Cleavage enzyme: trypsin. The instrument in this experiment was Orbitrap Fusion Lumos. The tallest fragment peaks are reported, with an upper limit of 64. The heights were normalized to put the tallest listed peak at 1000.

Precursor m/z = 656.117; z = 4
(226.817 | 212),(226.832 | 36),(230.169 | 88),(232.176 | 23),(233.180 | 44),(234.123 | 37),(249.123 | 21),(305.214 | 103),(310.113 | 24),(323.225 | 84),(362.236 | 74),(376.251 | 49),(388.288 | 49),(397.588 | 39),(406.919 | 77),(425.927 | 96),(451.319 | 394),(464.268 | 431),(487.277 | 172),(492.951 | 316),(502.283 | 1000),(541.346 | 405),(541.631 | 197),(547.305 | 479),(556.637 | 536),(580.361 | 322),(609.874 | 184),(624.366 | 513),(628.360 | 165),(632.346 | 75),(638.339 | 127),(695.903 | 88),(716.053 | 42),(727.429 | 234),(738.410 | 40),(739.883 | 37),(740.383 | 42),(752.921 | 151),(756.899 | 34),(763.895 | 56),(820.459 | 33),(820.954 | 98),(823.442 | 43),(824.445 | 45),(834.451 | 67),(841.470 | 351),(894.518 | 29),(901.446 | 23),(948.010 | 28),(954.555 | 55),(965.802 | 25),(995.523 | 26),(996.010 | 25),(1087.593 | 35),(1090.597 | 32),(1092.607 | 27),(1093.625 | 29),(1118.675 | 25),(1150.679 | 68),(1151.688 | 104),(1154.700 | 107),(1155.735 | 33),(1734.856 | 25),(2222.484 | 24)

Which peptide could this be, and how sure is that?
(tmtpro)-AK(tmtpro)TTAHGDNYINFEK(tmtpro), probability 0.99

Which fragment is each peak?
305.214 [cleaved tag]; 310.113 [HGD internal]; 376.251 [b1]; 406.919 [b6³⁺]; 425.927 [b7³⁺]; 451.319 [y1]; 464.268 [b8³⁺]; 502.283 [b9³⁺]; 541.346 [b5²⁺]; 556.637 [b10³⁺]; 580.361 [y2]; 609.874 [b6²⁺]; 632.346 [b12³⁺]; 695.903 [b8²⁺]; 727.429 [y3]; 752.921 [b9²⁺]; 824.445 [y4-NH3]; 834.451 [b10²⁺]; 841.470 [y4]; 948.010 [b12²⁺]; 954.555 [y5]